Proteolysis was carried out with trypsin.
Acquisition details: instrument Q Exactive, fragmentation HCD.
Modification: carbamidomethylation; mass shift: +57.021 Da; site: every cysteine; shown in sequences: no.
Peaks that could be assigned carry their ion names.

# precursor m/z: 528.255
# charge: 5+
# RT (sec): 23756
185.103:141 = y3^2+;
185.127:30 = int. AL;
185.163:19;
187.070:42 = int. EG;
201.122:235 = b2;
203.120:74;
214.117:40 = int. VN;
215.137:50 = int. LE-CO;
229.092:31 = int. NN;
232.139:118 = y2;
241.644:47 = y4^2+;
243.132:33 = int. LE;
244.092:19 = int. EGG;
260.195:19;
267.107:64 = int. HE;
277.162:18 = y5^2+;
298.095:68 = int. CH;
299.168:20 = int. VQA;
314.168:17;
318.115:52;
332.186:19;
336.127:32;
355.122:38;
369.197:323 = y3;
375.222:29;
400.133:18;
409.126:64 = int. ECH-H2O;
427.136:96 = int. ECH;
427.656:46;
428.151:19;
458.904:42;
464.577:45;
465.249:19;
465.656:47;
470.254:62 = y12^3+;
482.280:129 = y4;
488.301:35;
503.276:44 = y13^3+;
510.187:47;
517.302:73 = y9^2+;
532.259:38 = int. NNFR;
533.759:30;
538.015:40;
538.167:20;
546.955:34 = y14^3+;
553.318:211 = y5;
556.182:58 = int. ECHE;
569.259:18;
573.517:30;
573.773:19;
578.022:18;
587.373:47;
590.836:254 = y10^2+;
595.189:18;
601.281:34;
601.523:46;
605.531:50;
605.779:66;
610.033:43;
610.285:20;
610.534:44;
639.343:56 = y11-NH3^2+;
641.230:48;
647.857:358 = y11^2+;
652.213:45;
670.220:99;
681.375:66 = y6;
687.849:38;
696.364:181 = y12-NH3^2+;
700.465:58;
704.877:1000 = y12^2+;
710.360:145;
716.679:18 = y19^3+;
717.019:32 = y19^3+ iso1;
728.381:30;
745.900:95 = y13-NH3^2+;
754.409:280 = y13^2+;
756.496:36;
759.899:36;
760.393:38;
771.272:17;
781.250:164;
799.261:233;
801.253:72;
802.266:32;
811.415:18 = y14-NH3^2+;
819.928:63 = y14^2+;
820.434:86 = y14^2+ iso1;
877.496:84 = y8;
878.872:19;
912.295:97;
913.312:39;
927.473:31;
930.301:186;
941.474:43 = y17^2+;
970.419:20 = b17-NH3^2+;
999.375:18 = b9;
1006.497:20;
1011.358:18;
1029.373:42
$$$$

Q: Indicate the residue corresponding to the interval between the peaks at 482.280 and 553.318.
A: The match is alanine (A): gap 71.038, residue mass 71.037.

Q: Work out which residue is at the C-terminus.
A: R, that is, arginine.

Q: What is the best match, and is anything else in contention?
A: SLECHEGGEMVNNFRPVQALHGR (confidence 99%)

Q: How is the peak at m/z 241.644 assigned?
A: At m/z 241.644 the ion is y4^2+, which denotes the last 4 residues (LHGR), charge 2+.

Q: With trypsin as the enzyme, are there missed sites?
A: No site was missed.

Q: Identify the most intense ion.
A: m/z 704.877 is y12^2+: the last 12 residues (NNFRPVQALHGR), charge 2+.